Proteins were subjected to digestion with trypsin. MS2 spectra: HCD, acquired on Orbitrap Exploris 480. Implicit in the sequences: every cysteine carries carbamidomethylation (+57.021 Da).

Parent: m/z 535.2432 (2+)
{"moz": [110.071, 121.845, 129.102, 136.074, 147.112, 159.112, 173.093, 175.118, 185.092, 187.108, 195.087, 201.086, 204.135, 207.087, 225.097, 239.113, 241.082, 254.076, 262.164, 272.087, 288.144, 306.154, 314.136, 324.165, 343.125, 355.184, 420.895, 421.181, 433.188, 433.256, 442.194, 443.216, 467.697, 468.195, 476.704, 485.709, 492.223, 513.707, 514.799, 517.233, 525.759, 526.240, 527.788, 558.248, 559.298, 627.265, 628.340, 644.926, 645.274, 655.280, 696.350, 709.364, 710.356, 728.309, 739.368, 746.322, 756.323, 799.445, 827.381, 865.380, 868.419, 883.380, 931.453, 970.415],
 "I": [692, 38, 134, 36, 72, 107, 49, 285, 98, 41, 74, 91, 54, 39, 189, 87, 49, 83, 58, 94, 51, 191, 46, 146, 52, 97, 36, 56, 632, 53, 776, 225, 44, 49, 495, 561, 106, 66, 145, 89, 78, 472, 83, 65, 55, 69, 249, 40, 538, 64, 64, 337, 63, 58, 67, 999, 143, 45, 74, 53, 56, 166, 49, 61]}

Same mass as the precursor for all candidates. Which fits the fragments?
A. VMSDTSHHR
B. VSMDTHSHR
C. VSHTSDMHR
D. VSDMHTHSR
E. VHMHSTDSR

The answer is C.

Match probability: 0.99
Ion assignments: 110.071 is H immonium, 159.112 is a2, 175.118 is y1, 187.108 is b2, 207.087 is int(SH-H2O), 225.097 is int(SH), 239.113 is int(HT), 306.154 is b3-H2O, 314.136 is b6^2, 324.165 is b3, 433.188 is y7-H2O^2, 442.194 is y7^2, 443.216 is y3, 476.704 is y8-H2O^2, 485.709 is y8^2, 526.240 is p-H2O^2, 558.248 is y4, 627.265 is b6, 645.274 is y5, 728.309 is y6-H2O, 746.322 is y6, 883.380 is y7, 970.415 is y8